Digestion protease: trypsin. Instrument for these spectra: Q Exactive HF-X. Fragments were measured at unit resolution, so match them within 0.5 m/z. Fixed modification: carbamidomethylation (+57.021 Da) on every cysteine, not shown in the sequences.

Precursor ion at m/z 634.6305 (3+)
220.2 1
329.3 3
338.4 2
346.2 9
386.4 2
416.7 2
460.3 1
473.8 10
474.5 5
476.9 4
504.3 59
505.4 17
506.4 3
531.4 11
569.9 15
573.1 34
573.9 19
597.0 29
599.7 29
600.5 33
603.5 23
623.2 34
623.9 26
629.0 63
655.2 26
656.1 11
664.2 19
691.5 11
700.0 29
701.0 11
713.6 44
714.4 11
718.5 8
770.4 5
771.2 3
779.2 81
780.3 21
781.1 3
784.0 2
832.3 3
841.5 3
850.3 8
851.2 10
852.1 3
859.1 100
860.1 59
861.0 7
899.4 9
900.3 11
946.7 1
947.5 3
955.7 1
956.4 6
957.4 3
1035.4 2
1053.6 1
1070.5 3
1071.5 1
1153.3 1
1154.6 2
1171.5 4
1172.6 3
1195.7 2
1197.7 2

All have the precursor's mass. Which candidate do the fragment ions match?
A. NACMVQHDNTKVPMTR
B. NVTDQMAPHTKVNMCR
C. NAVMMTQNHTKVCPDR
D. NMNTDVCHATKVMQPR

NACMVQHDNTKVPMTR, choice A. Matched b and y ions stand at 19 for A, 2 for B, 4 for C and 4 for D.

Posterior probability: 99%
Interpreted peaks: 504.3: y(4)+, 603.5: y(5)+ +V, 832.3: y(7)+ +TK, 473.8: y(8)++ +N, 531.4: y(9)++ +D, 599.7: y(10)++ +H, 664.2: y(11)++ +Q, 713.6: y(12)++ +V, 779.2: y(13)++ +M, 859.1: y(14)++ +C, 573.1: y(14)+++, 597.0: y(15)+++ +A, 346.2: b(3)+ +NAC, 841.5: b(7)+, 956.4: b(8)+ +D, 1070.5: b(9)+ +N, 1171.5: b(10)+ +T, 700.0: b(12)++ +KV, 629.0: prec-H2O+++, 505.4: y(4)+ M+1, 957.4: b(8)+ M+1, 1071.5: b(9)+ M+1, 1172.6: b(10)+ M+1